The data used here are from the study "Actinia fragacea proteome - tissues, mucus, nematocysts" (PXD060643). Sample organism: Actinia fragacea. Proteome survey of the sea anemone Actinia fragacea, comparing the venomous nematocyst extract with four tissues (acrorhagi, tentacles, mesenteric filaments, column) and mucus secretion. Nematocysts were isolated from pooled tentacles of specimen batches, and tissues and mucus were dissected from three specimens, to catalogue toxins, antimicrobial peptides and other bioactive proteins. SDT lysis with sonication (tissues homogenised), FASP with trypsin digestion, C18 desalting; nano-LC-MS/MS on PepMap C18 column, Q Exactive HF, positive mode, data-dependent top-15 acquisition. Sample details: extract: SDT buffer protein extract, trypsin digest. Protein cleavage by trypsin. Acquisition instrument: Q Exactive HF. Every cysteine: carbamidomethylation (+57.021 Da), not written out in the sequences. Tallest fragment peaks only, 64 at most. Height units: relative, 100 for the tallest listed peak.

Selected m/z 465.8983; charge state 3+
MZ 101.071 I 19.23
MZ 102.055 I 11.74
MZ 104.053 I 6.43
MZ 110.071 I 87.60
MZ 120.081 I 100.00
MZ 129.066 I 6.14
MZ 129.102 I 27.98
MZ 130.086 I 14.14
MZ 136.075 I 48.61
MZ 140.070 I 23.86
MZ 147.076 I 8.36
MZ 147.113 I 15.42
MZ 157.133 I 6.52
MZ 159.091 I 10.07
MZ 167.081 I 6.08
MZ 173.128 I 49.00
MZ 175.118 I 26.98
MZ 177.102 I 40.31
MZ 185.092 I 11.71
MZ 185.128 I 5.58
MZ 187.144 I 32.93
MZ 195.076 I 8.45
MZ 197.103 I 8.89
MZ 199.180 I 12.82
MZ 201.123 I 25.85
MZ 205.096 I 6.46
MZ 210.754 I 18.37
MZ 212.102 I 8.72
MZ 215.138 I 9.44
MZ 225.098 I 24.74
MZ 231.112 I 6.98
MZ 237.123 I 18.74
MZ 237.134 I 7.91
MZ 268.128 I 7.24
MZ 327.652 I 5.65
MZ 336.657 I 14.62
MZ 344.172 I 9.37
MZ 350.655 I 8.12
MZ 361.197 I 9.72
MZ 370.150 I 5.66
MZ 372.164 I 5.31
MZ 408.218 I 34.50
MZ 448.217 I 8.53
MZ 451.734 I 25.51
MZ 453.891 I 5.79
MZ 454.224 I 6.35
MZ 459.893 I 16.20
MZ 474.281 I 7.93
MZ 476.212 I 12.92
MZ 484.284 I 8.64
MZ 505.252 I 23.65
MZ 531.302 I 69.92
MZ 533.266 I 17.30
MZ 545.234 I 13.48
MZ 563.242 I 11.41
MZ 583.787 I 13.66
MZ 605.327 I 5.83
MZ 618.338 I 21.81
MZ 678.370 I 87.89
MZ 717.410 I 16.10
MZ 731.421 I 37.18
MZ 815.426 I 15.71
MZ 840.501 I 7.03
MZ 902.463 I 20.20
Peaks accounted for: y(1) (175.118); y(2) (361.197); y(3) (474.281); y(4) (531.302); y(5) (678.370); y(6) (815.426); y(6)++ (408.218); y(7) (902.463); y(7)++ (451.734); y(8)++ (533.266); y(9)++ (583.787); y(2)-NH3 (344.172); b(2)-H2O (212.102); b(4)-H2O (476.212); b(5)-H2O (563.242); b(6)-H2O++ (350.655); a(1) (101.071); precursor-H2O+++ (459.893); int FG-CO (177.102); int SH-CO (197.103); int FG (205.096); int SH (225.098); int SHF (372.164); imm(H) (110.071); imm(F) (120.081); imm(Y) (136.075); imm(W) (159.091)
Assignment: QTTYSHFGIWR
Assignment confidence: almost certain
Other contenders: none found
Formula: C65H90N18O17
Precursor error: -0.0 ppm
Bond coverage: 9 of 10
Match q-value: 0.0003
Order taken from the database: Q1-T2